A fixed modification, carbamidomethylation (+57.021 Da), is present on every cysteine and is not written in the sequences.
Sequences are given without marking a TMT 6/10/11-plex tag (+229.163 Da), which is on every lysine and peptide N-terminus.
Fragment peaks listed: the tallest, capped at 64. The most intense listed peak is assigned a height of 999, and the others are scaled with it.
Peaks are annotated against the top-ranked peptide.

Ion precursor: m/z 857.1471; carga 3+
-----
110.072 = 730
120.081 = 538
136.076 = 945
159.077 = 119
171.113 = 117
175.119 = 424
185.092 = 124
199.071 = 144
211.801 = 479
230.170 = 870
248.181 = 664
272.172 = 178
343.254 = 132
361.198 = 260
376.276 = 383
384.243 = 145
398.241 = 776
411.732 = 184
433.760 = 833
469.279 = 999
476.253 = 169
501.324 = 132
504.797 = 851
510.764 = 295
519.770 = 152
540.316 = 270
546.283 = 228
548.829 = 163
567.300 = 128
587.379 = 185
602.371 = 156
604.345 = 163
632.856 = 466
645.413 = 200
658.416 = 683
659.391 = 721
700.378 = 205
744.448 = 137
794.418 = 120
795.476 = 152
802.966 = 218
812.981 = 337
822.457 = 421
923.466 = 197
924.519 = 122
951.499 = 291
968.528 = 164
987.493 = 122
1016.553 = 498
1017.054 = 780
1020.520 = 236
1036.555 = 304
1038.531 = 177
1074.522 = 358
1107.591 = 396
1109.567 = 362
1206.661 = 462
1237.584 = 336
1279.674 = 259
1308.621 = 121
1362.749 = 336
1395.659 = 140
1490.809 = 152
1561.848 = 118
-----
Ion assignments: imm H (110.072), internal TG (159.077), internal VA (171.113), y1 (175.119), cleaved tag (230.170), y2 (272.172), b1 (343.254), b5(2+) (398.241), b6(2+) (433.760), b7(2+) (469.279), b8(2+) (504.797), b9(2+) (540.316), y5 (567.300), b3 (587.379), b10(2+) (604.345), b11(2+) (632.856), b4 (658.416), b5 (795.476), y8 (923.466), y9 (1036.555), y10 (1107.591), y11 (1206.661), y13 (1362.749), y14 (1490.809), y15 (1561.848)
Candidate: LMLAHAAAAQGVVAIENITGHPR
Confidence: 0.99
Modified residues: only the fixed ones; Calculated monoisotopic mass: 2568.4162 Da; Precursor mass error: +1.3 ppm; Backbone bonds with an ion: 17 of 22; Order taken from the database: M2-L3, E16-I18, T19-H21

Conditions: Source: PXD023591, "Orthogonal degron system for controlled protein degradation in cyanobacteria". Material from Synechococcus elongatus PCC 7942 = FACHB-805 was analysed. Sample conditions: strain: PCC 7942; method: TMT labelling, nanoLC-MS/MS Q Exactive HF-X, HCD DDA; mixed conditions: uninduced, 2 h induced, 4 h induced degron system (3 replicates each). Protease for the digest: trypsin.